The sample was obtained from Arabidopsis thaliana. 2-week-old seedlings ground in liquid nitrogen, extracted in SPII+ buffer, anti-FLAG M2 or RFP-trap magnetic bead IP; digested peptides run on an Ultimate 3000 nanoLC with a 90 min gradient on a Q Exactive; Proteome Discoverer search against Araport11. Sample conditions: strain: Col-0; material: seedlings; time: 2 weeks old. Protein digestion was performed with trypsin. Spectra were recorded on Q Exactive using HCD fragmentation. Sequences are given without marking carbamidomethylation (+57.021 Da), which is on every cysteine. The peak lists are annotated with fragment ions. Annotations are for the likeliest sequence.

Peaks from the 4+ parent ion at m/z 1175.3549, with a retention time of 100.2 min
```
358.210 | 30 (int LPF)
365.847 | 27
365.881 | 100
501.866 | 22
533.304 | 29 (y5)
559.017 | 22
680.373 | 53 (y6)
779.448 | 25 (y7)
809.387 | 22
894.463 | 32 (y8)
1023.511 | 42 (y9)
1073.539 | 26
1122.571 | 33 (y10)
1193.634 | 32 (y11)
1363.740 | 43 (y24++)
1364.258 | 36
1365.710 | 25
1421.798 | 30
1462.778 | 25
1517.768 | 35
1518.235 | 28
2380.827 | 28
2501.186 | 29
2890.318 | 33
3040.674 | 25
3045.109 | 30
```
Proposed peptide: WVDKIYELMDAVDDYIPIPQRQTELPFLLAVEDVFSITGR isolated at M+3 [very low]; alternatively WVDKIYELMDAVDDYIPIPQ[Deamidated]RQTELPFLLAVEDVFSITGR isolated at M+2 [very low]; alternatively WVDKIYELMDAVDDYIPIPQRQ[Deamidated]TELPFLLAVEDVFSITGR isolated at M+2 [very low]
A deamidated peptide is hard to tell from a heavier isotope of the unmodified one.
Neutral mass: 4697.390 Da (M+3 peak)